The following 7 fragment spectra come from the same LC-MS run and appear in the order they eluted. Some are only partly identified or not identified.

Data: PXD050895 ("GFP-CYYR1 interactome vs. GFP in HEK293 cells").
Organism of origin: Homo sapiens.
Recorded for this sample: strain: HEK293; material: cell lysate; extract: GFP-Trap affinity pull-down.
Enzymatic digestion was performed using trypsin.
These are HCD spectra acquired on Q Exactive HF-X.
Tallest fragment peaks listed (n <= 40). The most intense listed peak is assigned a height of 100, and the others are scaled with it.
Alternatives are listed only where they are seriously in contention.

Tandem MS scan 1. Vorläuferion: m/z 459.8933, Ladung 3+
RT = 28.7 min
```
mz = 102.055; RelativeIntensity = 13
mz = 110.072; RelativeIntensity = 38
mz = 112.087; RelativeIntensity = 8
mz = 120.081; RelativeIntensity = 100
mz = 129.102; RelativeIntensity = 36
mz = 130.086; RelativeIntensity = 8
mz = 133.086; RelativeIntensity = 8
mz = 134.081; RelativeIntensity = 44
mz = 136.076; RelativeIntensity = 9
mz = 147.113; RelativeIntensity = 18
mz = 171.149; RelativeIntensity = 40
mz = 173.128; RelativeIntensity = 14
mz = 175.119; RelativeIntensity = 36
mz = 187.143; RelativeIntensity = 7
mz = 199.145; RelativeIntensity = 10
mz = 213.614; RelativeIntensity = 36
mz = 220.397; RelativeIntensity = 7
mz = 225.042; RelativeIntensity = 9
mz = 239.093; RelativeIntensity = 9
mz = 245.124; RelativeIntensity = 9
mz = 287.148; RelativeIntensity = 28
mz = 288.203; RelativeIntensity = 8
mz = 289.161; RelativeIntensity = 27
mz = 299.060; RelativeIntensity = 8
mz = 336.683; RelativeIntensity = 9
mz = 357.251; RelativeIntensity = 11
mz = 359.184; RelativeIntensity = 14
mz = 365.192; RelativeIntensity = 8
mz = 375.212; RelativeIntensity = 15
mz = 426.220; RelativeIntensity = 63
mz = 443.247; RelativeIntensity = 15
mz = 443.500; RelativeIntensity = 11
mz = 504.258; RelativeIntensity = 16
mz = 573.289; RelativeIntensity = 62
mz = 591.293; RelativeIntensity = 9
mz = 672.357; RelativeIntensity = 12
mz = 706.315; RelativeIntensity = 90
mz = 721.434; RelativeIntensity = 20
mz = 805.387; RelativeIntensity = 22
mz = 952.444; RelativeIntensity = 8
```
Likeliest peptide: RAFESDVFHNR (confidence 0.99)
Identified fragments:
```
mz = 102.055; RelativeIntensity = 13; assignment = immonium E
mz = 110.072; RelativeIntensity = 38; assignment = immonium H
mz = 112.087; RelativeIntensity = 8; assignment = immonium R-17
mz = 120.081; RelativeIntensity = 100; assignment = immonium F
mz = 129.102; RelativeIntensity = 36; assignment = ?
mz = 130.086; RelativeIntensity = 8; assignment = ?
mz = 133.086; RelativeIntensity = 8; assignment = ?
mz = 134.081; RelativeIntensity = 44; assignment = ?
mz = 136.076; RelativeIntensity = 9; assignment = ?
mz = 147.113; RelativeIntensity = 18; assignment = ?
mz = 171.149; RelativeIntensity = 40; assignment = ?
mz = 173.128; RelativeIntensity = 14; assignment = ?
mz = 175.119; RelativeIntensity = 36; assignment = y1
mz = 187.143; RelativeIntensity = 7; assignment = ?
mz = 199.145; RelativeIntensity = 10; assignment = ?
mz = 213.614; RelativeIntensity = 36; assignment = y3(2+)
mz = 220.397; RelativeIntensity = 7; assignment = ?
mz = 225.042; RelativeIntensity = 9; assignment = ?
mz = 239.093; RelativeIntensity = 9; assignment = ?
mz = 245.124; RelativeIntensity = 9; assignment = ?
mz = 287.148; RelativeIntensity = 28; assignment = y4(2+)
mz = 288.203; RelativeIntensity = 8; assignment = ?
mz = 289.161; RelativeIntensity = 27; assignment = y2
mz = 299.060; RelativeIntensity = 8; assignment = ?
mz = 336.683; RelativeIntensity = 9; assignment = y5(2+)
mz = 357.251; RelativeIntensity = 11; assignment = ?
mz = 359.184; RelativeIntensity = 14; assignment = ?
mz = 365.192; RelativeIntensity = 8; assignment = ?
mz = 375.212; RelativeIntensity = 15; assignment = b3
mz = 426.220; RelativeIntensity = 63; assignment = y3
mz = 443.247; RelativeIntensity = 15; assignment = ?
mz = 443.500; RelativeIntensity = 11; assignment = ?
mz = 504.258; RelativeIntensity = 16; assignment = b4
mz = 573.289; RelativeIntensity = 62; assignment = y4
mz = 591.293; RelativeIntensity = 9; assignment = b5
mz = 672.357; RelativeIntensity = 12; assignment = y5
mz = 706.315; RelativeIntensity = 90; assignment = b6
mz = 721.434; RelativeIntensity = 20; assignment = ?
mz = 805.387; RelativeIntensity = 22; assignment = b7
mz = 952.444; RelativeIntensity = 8; assignment = b8
```

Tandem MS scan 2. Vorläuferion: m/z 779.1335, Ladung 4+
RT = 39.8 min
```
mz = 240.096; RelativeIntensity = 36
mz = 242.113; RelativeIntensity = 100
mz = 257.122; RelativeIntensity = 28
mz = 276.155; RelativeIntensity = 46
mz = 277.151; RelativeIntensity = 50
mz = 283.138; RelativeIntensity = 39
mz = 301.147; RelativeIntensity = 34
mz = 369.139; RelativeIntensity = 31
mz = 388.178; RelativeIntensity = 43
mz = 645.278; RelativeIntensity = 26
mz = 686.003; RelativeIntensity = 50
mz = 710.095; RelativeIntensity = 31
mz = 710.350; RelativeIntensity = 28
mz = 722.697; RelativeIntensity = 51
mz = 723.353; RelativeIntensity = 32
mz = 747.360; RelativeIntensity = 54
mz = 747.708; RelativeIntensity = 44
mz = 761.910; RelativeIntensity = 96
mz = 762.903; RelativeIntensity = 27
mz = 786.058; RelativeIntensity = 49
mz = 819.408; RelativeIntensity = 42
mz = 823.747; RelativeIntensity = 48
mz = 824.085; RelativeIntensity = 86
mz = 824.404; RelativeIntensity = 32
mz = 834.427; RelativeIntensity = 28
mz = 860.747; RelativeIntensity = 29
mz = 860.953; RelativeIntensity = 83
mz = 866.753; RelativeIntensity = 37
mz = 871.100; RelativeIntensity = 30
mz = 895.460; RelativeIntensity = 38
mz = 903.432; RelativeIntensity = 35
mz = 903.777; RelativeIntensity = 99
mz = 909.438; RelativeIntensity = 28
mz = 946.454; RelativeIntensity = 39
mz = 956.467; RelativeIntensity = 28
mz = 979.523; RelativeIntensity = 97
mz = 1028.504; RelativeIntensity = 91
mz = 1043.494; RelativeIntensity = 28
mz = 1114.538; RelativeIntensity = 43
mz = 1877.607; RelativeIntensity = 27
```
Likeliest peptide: STAQQELDGKPAS[Phospho]PTPVIVASHTANKEEK (confidence 0.95)
Identified fragments:
```
mz = 240.096; RelativeIntensity = 36; assignment = ?
mz = 242.113; RelativeIntensity = 100; assignment = b3-18
mz = 257.122; RelativeIntensity = 28; assignment = internal QQ
mz = 276.155; RelativeIntensity = 46; assignment = y2
mz = 277.151; RelativeIntensity = 50; assignment = ?
mz = 283.138; RelativeIntensity = 39; assignment = internal TAQ-18
mz = 301.147; RelativeIntensity = 34; assignment = internal TAQ
mz = 369.139; RelativeIntensity = 31; assignment = ?
mz = 388.178; RelativeIntensity = 43; assignment = b4
mz = 645.278; RelativeIntensity = 26; assignment = b6
mz = 686.003; RelativeIntensity = 50; assignment = y19(3+)
mz = 710.095; RelativeIntensity = 31; assignment = ?
mz = 710.350; RelativeIntensity = 28; assignment = ?
mz = 722.697; RelativeIntensity = 51; assignment = ?
mz = 723.353; RelativeIntensity = 32; assignment = ?
mz = 747.360; RelativeIntensity = 54; assignment = b15-98(2+)
mz = 747.708; RelativeIntensity = 44; assignment = y21(3+)
mz = 761.910; RelativeIntensity = 96; assignment = y14(2+)
mz = 762.903; RelativeIntensity = 27; assignment = ?
mz = 786.058; RelativeIntensity = 49; assignment = y22(3+)
mz = 819.408; RelativeIntensity = 42; assignment = y7
mz = 823.747; RelativeIntensity = 48; assignment = y23(3+)
mz = 824.085; RelativeIntensity = 86; assignment = y23(3+) 13C
mz = 824.404; RelativeIntensity = 32; assignment = ?
mz = 834.427; RelativeIntensity = 28; assignment = ?
mz = 860.747; RelativeIntensity = 29; assignment = ?
mz = 860.953; RelativeIntensity = 83; assignment = y16(2+)
mz = 866.753; RelativeIntensity = 37; assignment = y24(3+)
mz = 871.100; RelativeIntensity = 30; assignment = ?
mz = 895.460; RelativeIntensity = 38; assignment = y17-98(2+)
mz = 903.432; RelativeIntensity = 35; assignment = ?
mz = 903.777; RelativeIntensity = 99; assignment = b26(3+)
mz = 909.438; RelativeIntensity = 28; assignment = y25(3+)
mz = 946.454; RelativeIntensity = 39; assignment = ?
mz = 956.467; RelativeIntensity = 28; assignment = y8
mz = 979.523; RelativeIntensity = 97; assignment = y19-98(2+)
mz = 1028.504; RelativeIntensity = 91; assignment = y19(2+)
mz = 1043.494; RelativeIntensity = 28; assignment = y9
mz = 1114.538; RelativeIntensity = 43; assignment = y10
mz = 1877.607; RelativeIntensity = 27; assignment = ?
```

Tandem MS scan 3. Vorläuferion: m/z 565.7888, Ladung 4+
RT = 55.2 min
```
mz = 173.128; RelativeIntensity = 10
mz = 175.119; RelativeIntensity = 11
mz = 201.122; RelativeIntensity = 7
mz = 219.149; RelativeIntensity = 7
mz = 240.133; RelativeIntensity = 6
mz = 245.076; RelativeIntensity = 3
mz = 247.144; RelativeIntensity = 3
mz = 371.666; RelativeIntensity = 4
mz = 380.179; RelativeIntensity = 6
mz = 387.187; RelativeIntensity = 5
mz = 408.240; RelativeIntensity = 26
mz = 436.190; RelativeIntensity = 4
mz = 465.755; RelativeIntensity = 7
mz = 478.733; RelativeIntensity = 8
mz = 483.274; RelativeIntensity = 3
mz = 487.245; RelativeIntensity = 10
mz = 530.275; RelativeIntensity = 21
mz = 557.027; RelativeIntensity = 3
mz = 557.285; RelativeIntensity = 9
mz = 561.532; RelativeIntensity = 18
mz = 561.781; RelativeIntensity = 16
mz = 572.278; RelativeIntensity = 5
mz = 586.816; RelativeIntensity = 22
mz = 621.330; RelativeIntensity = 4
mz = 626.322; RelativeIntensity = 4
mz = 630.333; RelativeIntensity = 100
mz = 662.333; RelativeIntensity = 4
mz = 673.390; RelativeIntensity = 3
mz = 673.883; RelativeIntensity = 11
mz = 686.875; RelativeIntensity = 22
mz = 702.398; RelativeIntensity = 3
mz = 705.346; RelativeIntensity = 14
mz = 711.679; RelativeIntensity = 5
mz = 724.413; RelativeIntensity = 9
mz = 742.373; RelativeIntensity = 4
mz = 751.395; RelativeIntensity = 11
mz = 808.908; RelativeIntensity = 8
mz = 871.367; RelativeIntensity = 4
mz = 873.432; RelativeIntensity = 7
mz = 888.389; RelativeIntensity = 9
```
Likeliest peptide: unidentified

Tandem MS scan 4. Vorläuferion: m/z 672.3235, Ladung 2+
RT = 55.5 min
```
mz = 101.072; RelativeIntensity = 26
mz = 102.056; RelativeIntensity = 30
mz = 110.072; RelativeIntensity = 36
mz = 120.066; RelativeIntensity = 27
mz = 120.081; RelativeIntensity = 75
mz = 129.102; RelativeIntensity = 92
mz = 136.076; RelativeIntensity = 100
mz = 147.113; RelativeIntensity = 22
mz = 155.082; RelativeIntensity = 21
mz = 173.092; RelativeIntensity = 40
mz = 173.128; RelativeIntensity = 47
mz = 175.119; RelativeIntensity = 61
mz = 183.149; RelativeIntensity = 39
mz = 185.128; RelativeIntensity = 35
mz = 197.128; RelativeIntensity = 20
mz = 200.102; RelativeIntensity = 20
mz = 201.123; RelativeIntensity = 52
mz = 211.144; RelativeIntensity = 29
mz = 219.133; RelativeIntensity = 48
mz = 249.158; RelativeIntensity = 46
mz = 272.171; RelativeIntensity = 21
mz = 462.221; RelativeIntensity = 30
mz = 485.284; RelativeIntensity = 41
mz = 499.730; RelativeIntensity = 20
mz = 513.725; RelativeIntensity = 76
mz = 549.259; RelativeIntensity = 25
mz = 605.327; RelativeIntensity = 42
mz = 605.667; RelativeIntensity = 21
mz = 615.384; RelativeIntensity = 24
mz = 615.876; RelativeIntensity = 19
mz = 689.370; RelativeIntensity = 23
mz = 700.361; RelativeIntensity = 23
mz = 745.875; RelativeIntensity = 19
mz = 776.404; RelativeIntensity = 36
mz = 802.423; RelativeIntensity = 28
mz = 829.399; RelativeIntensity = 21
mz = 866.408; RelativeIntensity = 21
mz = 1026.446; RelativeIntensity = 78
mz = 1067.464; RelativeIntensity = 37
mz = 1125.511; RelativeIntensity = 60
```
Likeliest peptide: PGHLQEGFGCVVT (confidence 0.99)
Identified fragments:
```
mz = 101.072; RelativeIntensity = 26; assignment = immonium Q
mz = 102.056; RelativeIntensity = 30; assignment = y1-18
mz = 110.072; RelativeIntensity = 36; assignment = immonium H
mz = 120.066; RelativeIntensity = 27; assignment = y1
mz = 120.081; RelativeIntensity = 75; assignment = immonium F
mz = 129.102; RelativeIntensity = 92; assignment = ?
mz = 136.076; RelativeIntensity = 100; assignment = ?
mz = 147.113; RelativeIntensity = 22; assignment = ?
mz = 155.082; RelativeIntensity = 21; assignment = b2
mz = 173.092; RelativeIntensity = 40; assignment = ?
mz = 173.128; RelativeIntensity = 47; assignment = ?
mz = 175.119; RelativeIntensity = 61; assignment = ?
mz = 183.149; RelativeIntensity = 39; assignment = ?
mz = 185.128; RelativeIntensity = 35; assignment = ?
mz = 197.128; RelativeIntensity = 20; assignment = ?
mz = 200.102; RelativeIntensity = 20; assignment = ?
mz = 201.123; RelativeIntensity = 52; assignment = y2-18
mz = 211.144; RelativeIntensity = 29; assignment = ?
mz = 219.133; RelativeIntensity = 48; assignment = y2
mz = 249.158; RelativeIntensity = 46; assignment = ?
mz = 272.171; RelativeIntensity = 21; assignment = ?
mz = 462.221; RelativeIntensity = 30; assignment = b9(2+)
mz = 485.284; RelativeIntensity = 41; assignment = ?
mz = 499.730; RelativeIntensity = 20; assignment = ?
mz = 513.725; RelativeIntensity = 76; assignment = b10(2+)
mz = 549.259; RelativeIntensity = 25; assignment = ?
mz = 605.327; RelativeIntensity = 42; assignment = ?
mz = 605.667; RelativeIntensity = 21; assignment = ?
mz = 615.384; RelativeIntensity = 24; assignment = ?
mz = 615.876; RelativeIntensity = 19; assignment = ?
mz = 689.370; RelativeIntensity = 23; assignment = ?
mz = 700.361; RelativeIntensity = 23; assignment = ?
mz = 745.875; RelativeIntensity = 19; assignment = ?
mz = 776.404; RelativeIntensity = 36; assignment = ?
mz = 802.423; RelativeIntensity = 28; assignment = ?
mz = 829.399; RelativeIntensity = 21; assignment = ?
mz = 866.408; RelativeIntensity = 21; assignment = b8
mz = 1026.446; RelativeIntensity = 78; assignment = b10
mz = 1067.464; RelativeIntensity = 37; assignment = ?
mz = 1125.511; RelativeIntensity = 60; assignment = b11
```

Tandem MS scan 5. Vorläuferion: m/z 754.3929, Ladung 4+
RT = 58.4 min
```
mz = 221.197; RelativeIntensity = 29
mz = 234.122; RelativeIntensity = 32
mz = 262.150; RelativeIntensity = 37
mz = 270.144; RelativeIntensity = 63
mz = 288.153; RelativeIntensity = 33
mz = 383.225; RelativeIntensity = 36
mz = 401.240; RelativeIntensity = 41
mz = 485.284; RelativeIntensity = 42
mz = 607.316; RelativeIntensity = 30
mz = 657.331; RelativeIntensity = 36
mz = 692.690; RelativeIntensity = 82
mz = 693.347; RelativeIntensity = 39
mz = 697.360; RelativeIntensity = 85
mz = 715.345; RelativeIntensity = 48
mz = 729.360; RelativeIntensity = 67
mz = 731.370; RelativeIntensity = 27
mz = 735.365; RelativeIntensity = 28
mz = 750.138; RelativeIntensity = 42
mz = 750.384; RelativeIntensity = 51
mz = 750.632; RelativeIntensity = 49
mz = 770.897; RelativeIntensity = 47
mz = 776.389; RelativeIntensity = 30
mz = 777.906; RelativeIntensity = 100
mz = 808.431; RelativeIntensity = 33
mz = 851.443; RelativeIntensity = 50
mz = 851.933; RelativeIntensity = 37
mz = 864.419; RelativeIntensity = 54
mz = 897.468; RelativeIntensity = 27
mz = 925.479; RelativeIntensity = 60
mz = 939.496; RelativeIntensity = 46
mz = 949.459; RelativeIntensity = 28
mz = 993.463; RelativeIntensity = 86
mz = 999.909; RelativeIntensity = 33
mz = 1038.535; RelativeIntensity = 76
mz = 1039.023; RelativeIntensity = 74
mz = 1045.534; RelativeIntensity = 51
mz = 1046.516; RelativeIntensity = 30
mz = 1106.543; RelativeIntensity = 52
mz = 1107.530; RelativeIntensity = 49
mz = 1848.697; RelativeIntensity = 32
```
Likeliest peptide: no confident match

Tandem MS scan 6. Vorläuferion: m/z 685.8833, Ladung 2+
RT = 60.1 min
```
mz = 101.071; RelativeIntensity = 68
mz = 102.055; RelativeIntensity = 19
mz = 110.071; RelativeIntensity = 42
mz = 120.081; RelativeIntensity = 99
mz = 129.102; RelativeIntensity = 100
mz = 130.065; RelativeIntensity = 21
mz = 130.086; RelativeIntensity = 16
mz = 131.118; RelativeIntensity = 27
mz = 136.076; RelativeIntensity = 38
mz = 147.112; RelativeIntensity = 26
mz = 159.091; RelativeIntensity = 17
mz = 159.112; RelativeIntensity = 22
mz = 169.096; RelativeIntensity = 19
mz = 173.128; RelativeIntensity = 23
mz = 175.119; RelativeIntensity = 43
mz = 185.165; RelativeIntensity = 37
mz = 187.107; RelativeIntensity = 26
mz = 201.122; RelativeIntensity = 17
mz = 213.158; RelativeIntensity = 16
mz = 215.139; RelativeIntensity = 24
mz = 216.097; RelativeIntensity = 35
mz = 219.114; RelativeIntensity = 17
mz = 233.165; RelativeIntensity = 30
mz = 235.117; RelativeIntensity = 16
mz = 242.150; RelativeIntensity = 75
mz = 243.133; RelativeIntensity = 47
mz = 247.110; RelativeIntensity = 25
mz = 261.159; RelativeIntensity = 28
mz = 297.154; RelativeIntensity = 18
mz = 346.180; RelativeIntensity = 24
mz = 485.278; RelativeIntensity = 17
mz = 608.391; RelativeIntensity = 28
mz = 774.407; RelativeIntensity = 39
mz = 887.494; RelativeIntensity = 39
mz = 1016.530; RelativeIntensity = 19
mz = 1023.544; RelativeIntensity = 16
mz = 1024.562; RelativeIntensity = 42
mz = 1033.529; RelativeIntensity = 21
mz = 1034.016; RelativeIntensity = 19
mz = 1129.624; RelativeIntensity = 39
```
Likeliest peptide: IQLQ[Deamidated]IQETLQR (confidence 0.99)
Identified fragments:
```
mz = 101.071; RelativeIntensity = 68; assignment = immonium Q
mz = 102.055; RelativeIntensity = 19; assignment = immonium E
mz = 110.071; RelativeIntensity = 42; assignment = ?
mz = 120.081; RelativeIntensity = 99; assignment = ?
mz = 129.102; RelativeIntensity = 100; assignment = ?
mz = 130.065; RelativeIntensity = 21; assignment = ?
mz = 130.086; RelativeIntensity = 16; assignment = ?
mz = 131.118; RelativeIntensity = 27; assignment = ?
mz = 136.076; RelativeIntensity = 38; assignment = ?
mz = 147.112; RelativeIntensity = 26; assignment = ?
mz = 159.091; RelativeIntensity = 17; assignment = ?
mz = 159.112; RelativeIntensity = 22; assignment = ?
mz = 169.096; RelativeIntensity = 19; assignment = ?
mz = 173.128; RelativeIntensity = 23; assignment = ?
mz = 175.119; RelativeIntensity = 43; assignment = y1
mz = 185.165; RelativeIntensity = 37; assignment = ?
mz = 187.107; RelativeIntensity = 26; assignment = ?
mz = 201.122; RelativeIntensity = 17; assignment = ?
mz = 213.158; RelativeIntensity = 16; assignment = ?
mz = 215.139; RelativeIntensity = 24; assignment = ?
mz = 216.097; RelativeIntensity = 35; assignment = ?
mz = 219.114; RelativeIntensity = 17; assignment = ?
mz = 233.165; RelativeIntensity = 30; assignment = ?
mz = 235.117; RelativeIntensity = 16; assignment = ?
mz = 242.150; RelativeIntensity = 75; assignment = b2
mz = 243.133; RelativeIntensity = 47; assignment = ?
mz = 247.110; RelativeIntensity = 25; assignment = ?
mz = 261.159; RelativeIntensity = 28; assignment = ?
mz = 297.154; RelativeIntensity = 18; assignment = ?
mz = 346.180; RelativeIntensity = 24; assignment = ?
mz = 485.278; RelativeIntensity = 17; assignment = ?
mz = 608.391; RelativeIntensity = 28; assignment = ?
mz = 774.407; RelativeIntensity = 39; assignment = y6
mz = 887.494; RelativeIntensity = 39; assignment = y7
mz = 1016.530; RelativeIntensity = 19; assignment = y8
mz = 1023.544; RelativeIntensity = 16; assignment = ?
mz = 1024.562; RelativeIntensity = 42; assignment = ?
mz = 1033.529; RelativeIntensity = 21; assignment = ?
mz = 1034.016; RelativeIntensity = 19; assignment = ?
mz = 1129.624; RelativeIntensity = 39; assignment = y9
```

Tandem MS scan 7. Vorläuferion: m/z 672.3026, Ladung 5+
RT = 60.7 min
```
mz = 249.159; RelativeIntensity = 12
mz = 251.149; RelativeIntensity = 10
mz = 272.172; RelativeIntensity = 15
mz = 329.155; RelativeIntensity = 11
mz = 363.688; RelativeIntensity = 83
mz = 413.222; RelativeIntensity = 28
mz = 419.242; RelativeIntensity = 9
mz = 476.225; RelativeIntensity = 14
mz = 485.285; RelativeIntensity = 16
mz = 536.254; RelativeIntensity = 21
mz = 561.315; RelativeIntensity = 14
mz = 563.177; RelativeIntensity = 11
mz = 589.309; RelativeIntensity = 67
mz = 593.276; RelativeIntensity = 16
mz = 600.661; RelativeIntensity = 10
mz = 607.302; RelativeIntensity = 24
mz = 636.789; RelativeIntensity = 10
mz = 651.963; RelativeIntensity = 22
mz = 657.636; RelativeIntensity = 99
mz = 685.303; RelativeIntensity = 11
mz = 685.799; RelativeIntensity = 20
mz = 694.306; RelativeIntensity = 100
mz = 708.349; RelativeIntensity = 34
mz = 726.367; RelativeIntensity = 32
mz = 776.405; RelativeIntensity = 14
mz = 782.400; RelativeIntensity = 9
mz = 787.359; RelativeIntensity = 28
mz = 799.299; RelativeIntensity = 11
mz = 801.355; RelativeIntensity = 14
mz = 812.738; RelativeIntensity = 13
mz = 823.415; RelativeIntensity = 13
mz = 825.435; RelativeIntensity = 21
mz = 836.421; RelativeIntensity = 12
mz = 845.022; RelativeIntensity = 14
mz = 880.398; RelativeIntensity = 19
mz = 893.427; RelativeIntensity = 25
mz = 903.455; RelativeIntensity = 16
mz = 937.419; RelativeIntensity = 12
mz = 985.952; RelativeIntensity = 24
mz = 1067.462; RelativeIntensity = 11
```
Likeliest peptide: RGDFIHVMDNSDPNWWKGACHGQT[Dehydrated]GM[Oxidation]FPR (confidence 0.50); else RGDFIHVMDNSDPNWW[Oxidation]KGACHGQT[Dehydrated]GMFPR (confidence 0.20); else other (confidence 0.30)
Identified fragments (first sequence):
```
mz = 249.159; RelativeIntensity = 12; assignment = ?
mz = 251.149; RelativeIntensity = 10; assignment = internal IH
mz = 272.172; RelativeIntensity = 15; assignment = y2
mz = 329.155; RelativeIntensity = 11; assignment = b3
mz = 363.688; RelativeIntensity = 83; assignment = b6(2+)
mz = 413.222; RelativeIntensity = 28; assignment = b7(2+)
mz = 419.242; RelativeIntensity = 9; assignment = y3
mz = 476.225; RelativeIntensity = 14; assignment = b4
mz = 485.285; RelativeIntensity = 16; assignment = ?
mz = 536.254; RelativeIntensity = 21; assignment = b9(2+)
mz = 561.315; RelativeIntensity = 14; assignment = a5
mz = 563.177; RelativeIntensity = 11; assignment = ?
mz = 589.309; RelativeIntensity = 67; assignment = b5
mz = 593.276; RelativeIntensity = 16; assignment = b10(2+)
mz = 600.661; RelativeIntensity = 10; assignment = ?
mz = 607.302; RelativeIntensity = 24; assignment = ?
mz = 636.789; RelativeIntensity = 10; assignment = b11(2+)
mz = 651.963; RelativeIntensity = 22; assignment = ?
mz = 657.636; RelativeIntensity = 99; assignment = ?
mz = 685.303; RelativeIntensity = 11; assignment = b12-18(2+)
mz = 685.799; RelativeIntensity = 20; assignment = b12-17(2+)
mz = 694.306; RelativeIntensity = 100; assignment = b12(2+)
mz = 708.349; RelativeIntensity = 34; assignment = b6-18
mz = 726.367; RelativeIntensity = 32; assignment = b6
mz = 776.405; RelativeIntensity = 14; assignment = ?
mz = 782.400; RelativeIntensity = 9; assignment = ?
mz = 787.359; RelativeIntensity = 28; assignment = y14(2+)
mz = 799.299; RelativeIntensity = 11; assignment = ?
mz = 801.355; RelativeIntensity = 14; assignment = ?
mz = 812.738; RelativeIntensity = 13; assignment = ?
mz = 823.415; RelativeIntensity = 13; assignment = ?
mz = 825.435; RelativeIntensity = 21; assignment = b7
mz = 836.421; RelativeIntensity = 12; assignment = ?
mz = 845.022; RelativeIntensity = 14; assignment = y22(3+)
mz = 880.398; RelativeIntensity = 19; assignment = y15(2+)
mz = 893.427; RelativeIntensity = 25; assignment = ?
mz = 903.455; RelativeIntensity = 16; assignment = ?
mz = 937.419; RelativeIntensity = 12; assignment = y16(2+)
mz = 985.952; RelativeIntensity = 24; assignment = ?
mz = 1067.462; RelativeIntensity = 11; assignment = ?
```